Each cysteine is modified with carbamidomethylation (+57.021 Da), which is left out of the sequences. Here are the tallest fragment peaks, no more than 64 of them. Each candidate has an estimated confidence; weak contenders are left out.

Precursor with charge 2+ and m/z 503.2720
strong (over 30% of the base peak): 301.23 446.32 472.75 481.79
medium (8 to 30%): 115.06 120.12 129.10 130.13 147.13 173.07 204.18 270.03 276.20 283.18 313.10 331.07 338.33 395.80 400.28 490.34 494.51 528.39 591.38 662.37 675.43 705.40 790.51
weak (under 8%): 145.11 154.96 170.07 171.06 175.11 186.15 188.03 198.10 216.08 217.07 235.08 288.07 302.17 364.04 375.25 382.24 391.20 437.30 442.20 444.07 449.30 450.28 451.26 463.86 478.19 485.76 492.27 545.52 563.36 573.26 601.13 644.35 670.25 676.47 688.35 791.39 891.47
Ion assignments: 115.06 b1; 120.12 imm F; 129.10 y1-H2O; 147.13 y1; 186.15 y2-H2O; 198.10 b2-H2O; 204.18 y2; 216.08 b2; 283.18 y3-H2O; 301.23 y3; 313.10 b3-H2O; 331.07 b3; 338.33 y6^2; 382.24 y4-H2O; 395.80 y7^2; 400.28 y4; 446.32 y8^2; 450.28 a4; 478.19 b4; 494.51 parent-H2O^2; 528.39 y5; 675.43 y6; 676.47 y6 13C; 688.35 b6-NH3; 705.40 b6; 790.51 y7; 791.39 y7 13C; 891.47 y8
Candidates, best first: {"[+43.0058]-ATDFKVPGK": "strong"}
Calculated mass: 1004.5291 Da
Precursor mass error: +0.3 ppm
Bond coverage: 8 of 8
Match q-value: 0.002
Precursor neutral mass: 1004.529 Da

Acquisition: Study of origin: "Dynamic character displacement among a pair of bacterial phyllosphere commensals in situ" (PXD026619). The study's record names Rhizobium sp. Leaf68 and Sphingomonas sp. Leaf257. The proteins were cleaved with trypsin. For these measurements the instrument was Orbitrap Fusion and fragmentation was done by HCD. MS2 resolution: low (0.5 m/z tolerance).